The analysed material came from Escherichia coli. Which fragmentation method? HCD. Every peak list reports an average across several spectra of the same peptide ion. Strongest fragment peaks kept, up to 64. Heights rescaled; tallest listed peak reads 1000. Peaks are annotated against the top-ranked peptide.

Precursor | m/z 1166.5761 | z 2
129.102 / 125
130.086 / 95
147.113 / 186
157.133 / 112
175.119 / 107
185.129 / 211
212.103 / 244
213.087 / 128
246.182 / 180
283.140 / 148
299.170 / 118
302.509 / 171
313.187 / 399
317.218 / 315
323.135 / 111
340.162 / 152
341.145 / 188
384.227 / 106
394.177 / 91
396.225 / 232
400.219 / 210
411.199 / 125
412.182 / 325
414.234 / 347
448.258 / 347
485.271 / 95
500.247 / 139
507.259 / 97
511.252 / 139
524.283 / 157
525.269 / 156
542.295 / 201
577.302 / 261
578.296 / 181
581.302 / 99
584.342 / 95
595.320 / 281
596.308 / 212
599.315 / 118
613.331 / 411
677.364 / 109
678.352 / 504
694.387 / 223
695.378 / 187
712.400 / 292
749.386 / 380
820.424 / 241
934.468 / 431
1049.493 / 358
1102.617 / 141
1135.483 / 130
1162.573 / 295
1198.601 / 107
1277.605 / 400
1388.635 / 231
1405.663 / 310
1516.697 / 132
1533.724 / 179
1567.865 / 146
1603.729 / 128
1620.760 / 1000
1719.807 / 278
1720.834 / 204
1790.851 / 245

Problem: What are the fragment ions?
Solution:
y(1) +K	147.113
y(2) +V	246.182
y(3) +A	317.218
y(4) +M	448.258
y(5) +E	577.302
y(6) +T	678.352
y(7) +A	749.386
y(8) +A	820.424
y(9) +N	934.468
y(10) +D	1049.493
y(11) +L	1162.573
y(12) +D	1277.605
y(13) +Q	1405.663
y(14) +Q	1533.724
y(15) +S	1620.760
y(16) +V	1719.807
y(17) +A	1790.851
b(2) +LA	185.129
b(3) +Q	313.187
b(4) +T	414.234
b(5) +Q	542.295
b(6) +A	613.331
b(7) +V	712.400
y(1)-H2O	129.102
y(1)-NH3	130.086
y(13)-NH3	1388.635
y(14)-NH3	1516.697
y(15)-NH3	1603.729
b(4)-H2O	396.225
b(5)-H2O	524.283
b(5)-NH3	525.269
b(6)-H2O	595.320
b(6)-NH3	596.308
b(7)-H2O	694.387
b(7)-NH3	695.378
a(2)	157.133
int. QAV	299.170
int. TQAV	400.219
y(5) M+1	578.296
y(16) M+1	1720.834

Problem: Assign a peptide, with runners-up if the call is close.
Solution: LAQTQAVSQQDLDNAATEMAVK
Estimated probability: 0.99
Alternatives: nothing close